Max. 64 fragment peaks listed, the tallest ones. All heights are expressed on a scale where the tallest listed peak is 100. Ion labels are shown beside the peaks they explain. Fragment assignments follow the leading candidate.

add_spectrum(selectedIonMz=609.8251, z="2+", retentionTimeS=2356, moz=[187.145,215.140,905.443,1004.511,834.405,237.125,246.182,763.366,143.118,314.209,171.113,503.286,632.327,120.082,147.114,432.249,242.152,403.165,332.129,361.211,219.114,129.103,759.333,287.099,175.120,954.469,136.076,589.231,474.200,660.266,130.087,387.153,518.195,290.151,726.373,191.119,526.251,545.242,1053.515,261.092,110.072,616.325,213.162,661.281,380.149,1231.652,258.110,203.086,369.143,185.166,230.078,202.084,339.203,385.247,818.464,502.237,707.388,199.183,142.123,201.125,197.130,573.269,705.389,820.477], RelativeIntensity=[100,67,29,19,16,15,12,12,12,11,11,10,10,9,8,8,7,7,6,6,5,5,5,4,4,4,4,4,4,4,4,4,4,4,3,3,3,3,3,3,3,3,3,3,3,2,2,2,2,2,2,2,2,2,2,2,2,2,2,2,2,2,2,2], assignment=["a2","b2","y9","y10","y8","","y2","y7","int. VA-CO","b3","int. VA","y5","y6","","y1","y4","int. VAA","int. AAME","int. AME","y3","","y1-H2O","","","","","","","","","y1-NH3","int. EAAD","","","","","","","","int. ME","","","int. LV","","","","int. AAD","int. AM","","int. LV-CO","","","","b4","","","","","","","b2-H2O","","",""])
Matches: {"TLVAAMEAADVK": 0.99}
Molecular formula: C52H91N13O18S; Calculated mass: 1217.6326 Da; Matched intensity: 75%; Bond coverage: 10 of 11; Observed mass: 1217.636 Da; Residues the ladder does not order: T1-L2

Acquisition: Protease used: trypsin. Peptide fragmentation: HCD.